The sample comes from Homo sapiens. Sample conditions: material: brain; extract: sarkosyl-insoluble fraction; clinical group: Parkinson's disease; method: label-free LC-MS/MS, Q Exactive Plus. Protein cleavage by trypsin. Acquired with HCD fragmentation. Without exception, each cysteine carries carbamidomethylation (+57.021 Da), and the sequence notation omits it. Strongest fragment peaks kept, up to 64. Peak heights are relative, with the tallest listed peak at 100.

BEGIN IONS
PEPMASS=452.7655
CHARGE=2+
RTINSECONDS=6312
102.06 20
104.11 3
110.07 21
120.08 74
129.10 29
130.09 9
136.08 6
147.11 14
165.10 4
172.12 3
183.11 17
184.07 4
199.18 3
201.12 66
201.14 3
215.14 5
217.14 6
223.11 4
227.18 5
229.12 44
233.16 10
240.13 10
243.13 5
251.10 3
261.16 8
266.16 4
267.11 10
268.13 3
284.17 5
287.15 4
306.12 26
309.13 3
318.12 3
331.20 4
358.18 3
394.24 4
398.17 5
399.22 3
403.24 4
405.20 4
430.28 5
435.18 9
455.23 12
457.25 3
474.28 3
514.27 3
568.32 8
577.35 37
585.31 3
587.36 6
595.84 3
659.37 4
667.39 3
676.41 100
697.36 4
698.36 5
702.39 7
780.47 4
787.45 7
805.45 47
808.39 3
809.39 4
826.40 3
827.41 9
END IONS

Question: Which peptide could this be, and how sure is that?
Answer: VEVFRALA
Confidence in the match: 99%
Next best: none

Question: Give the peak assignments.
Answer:
102.06 → imm(E)
120.08 → imm(F)
201.12 → a2
229.12 → b2
403.24 → VFR internal
430.28 → y4
474.28 → VFRA internal
577.35 → y5
676.41 → y6
702.39 → b6
787.45 → y7-H2O
805.45 → y7

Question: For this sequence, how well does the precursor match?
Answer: The error is -1.5 ppm relative to the theoretical m/z of 452.7662.

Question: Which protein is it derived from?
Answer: Intraflagellar transport protein 27 homolog (IFT27, Q9BW83), residues 179 to 186.